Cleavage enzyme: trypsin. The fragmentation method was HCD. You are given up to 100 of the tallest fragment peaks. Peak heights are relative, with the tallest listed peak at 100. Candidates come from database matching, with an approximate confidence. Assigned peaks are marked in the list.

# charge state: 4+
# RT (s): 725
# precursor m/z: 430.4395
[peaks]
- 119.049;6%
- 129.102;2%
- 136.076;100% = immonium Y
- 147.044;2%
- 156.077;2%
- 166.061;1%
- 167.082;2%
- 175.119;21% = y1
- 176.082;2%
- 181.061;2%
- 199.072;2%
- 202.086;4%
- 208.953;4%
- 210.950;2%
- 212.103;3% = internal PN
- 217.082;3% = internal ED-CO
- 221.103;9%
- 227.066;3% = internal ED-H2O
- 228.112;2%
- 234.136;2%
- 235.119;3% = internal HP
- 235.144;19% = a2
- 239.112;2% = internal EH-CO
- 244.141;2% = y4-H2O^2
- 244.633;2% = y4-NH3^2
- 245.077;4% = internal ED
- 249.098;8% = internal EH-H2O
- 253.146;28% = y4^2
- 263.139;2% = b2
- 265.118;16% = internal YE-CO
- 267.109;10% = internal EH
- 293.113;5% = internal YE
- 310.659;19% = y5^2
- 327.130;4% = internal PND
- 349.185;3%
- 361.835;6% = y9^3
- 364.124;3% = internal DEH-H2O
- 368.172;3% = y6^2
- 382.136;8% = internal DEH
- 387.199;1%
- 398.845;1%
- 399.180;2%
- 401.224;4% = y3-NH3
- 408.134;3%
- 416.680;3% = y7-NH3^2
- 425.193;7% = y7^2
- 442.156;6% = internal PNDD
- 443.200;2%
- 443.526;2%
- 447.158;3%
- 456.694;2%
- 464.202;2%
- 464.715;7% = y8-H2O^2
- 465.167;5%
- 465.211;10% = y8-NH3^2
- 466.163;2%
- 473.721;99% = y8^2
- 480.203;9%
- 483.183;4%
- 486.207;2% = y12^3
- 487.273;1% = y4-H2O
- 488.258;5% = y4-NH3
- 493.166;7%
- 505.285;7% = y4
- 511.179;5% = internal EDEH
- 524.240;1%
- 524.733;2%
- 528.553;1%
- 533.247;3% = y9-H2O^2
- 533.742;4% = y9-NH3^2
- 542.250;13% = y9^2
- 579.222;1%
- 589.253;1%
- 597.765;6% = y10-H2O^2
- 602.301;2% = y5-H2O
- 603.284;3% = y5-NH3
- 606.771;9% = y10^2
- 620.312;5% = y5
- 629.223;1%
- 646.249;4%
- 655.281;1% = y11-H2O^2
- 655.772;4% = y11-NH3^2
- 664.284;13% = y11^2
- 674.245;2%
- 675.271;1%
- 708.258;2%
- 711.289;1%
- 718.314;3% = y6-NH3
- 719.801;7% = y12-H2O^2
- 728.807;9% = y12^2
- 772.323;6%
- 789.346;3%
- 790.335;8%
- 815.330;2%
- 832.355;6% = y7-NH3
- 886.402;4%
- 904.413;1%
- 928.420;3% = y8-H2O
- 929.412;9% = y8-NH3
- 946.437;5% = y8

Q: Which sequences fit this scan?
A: VYEDEHPNDDSSRR (confident, 99%)

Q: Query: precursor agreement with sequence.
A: Since the calculated m/z is 430.4396, the error works out to -0.2 ppm.